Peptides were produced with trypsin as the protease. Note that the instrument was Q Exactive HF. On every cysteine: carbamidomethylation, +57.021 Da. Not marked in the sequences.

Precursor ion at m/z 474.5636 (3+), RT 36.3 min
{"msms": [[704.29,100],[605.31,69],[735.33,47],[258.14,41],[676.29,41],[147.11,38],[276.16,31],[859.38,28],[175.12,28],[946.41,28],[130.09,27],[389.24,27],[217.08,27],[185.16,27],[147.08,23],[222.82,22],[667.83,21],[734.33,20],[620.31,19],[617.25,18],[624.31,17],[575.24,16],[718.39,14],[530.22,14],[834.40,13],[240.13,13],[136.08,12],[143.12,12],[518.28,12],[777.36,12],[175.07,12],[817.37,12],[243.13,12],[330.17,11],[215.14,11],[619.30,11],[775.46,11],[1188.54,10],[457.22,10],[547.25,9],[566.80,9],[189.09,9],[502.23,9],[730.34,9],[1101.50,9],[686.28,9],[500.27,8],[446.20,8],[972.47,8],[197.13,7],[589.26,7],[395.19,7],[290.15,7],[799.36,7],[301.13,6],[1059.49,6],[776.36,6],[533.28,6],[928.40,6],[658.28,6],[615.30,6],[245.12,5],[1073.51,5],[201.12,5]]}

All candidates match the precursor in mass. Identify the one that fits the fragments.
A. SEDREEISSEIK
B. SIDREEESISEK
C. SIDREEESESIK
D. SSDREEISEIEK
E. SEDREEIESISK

D, SSDREEISEIEK.

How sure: high
Assignments: 704.29: b6; 605.31: y5; 258.14: y2-18; 676.29: a6; 147.11: y1; 276.16: y2; 130.09: y1-17; 389.24: y3; 217.08: int(SE); 147.08: a2; 667.83: y11(2+); 624.31: y10(2+); 575.24: b5; 718.39: y6; 530.22: int(DREE); 518.28: y4; 175.07: b2; 817.37: b7; 243.13: int(EI); 330.17: int(EIS); 215.14: int(EI-28); 547.25: a5; 566.80: y9(2+); 189.09: int(SE-28); 686.28: b6-18; 500.27: y4-18; 446.20: b4; 799.36: b7-18; 615.30: y10-18(2+); 201.12: int(IS)